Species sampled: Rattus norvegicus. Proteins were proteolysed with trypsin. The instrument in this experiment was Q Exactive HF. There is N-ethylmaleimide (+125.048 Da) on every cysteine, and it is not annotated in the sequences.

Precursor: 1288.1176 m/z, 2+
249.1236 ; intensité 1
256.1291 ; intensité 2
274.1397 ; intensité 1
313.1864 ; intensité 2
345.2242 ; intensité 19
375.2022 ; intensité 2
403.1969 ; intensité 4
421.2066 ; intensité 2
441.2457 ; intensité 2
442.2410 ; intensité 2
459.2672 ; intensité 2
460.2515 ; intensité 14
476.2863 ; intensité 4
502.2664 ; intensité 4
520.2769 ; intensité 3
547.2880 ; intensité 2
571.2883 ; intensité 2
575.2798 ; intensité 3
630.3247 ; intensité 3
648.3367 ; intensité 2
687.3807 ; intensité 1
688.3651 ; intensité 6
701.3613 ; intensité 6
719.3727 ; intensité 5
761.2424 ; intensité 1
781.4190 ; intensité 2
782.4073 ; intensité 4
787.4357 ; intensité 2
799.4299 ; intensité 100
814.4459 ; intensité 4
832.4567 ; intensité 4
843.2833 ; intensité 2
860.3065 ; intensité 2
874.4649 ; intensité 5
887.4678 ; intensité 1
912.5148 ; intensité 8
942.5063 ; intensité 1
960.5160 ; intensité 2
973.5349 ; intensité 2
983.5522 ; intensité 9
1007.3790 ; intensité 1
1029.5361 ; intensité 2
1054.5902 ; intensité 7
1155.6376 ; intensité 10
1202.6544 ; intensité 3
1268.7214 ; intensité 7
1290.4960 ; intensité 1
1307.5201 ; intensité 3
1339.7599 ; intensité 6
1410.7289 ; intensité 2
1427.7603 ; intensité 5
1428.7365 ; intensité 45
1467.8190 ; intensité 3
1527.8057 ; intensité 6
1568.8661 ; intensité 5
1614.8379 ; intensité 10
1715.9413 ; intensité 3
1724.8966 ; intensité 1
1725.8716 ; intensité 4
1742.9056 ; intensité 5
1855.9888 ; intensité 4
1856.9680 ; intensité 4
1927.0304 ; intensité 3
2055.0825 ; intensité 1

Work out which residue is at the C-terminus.
R, arginine.

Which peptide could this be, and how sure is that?
VSCSDNEFTQALTAAIPPESLTR [95%]

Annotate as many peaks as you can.
- y4, 476.29
- y7, 799.43
- y8, 912.51
- y9, 983.55
- y10, 1054.59
- y11, 1155.64
- y12, 1268.72
- y13, 1339.76
- y14, 1467.82
- y15, 1568.87
- y16, 1715.94
- b7, 860.31
- b8, 1007.38
- b11, 1307.52
- y7-H2O, 781.42
- y7-NH3, 782.41
- b7-NH3, 843.28
- b11-NH3, 1290.50
- int. FT, 249.12
- int. QAL, 313.19

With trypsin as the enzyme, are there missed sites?
No.

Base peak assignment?
m/z 799.4299 is labelled y7, which refers to the last 7 residues (PPESLTR), charge 1+.

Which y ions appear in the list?
y4, y7, y8, y9, y10, y11, y12, y13, y14, y15 and y16.